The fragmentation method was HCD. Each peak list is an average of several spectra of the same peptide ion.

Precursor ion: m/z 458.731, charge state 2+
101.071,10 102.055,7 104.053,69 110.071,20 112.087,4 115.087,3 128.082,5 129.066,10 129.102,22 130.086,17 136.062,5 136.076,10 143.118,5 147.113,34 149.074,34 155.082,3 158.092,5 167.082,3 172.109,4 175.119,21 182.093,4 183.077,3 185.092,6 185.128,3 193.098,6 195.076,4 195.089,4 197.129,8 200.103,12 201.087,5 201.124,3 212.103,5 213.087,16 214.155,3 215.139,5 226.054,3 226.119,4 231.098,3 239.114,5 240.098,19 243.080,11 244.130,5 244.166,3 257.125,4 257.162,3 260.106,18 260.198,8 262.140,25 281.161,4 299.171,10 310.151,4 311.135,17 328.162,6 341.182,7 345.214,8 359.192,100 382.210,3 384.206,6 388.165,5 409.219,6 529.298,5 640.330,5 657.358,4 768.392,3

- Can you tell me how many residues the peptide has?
  Number of residues: 8.

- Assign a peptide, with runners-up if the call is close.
  MQQAVPDK (confidence 0.99)

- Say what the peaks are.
  101.071 [Q immonium], 104.053 [M immonium], 129.102 [y_1-H2O], 130.086 [y_1-NH3], 147.113 [y_1], 172.109 [int(QA-CO)], 185.092 [int(PD-CO)], 197.129 [int(VP)], 200.103 [int(QA)], 213.087 [int(PD)], 243.080 [b_2-NH3], 244.130 [y_2-H2O], 257.125 [int(QQ)], 260.106 [b_2], 262.140 [y_2], 299.171 [int(QAV)], 328.162 [int(QQA)], 341.182 [y_3-H2O], 359.192 [y_3], 384.206 [y_7-H2O++], 388.165 [b_3], 529.298 [y_5], 640.330 [y_6-NH3], 657.358 [y_6], 768.392 [y_7-NH3]

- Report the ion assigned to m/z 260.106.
  The peak at m/z 260.106 comes from b_2, that is, the first 2 residues (MQ), charge 1+.

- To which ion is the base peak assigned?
  m/z 359.192 is identified as y_3, representing the last 3 residues (PDK), charge 1+.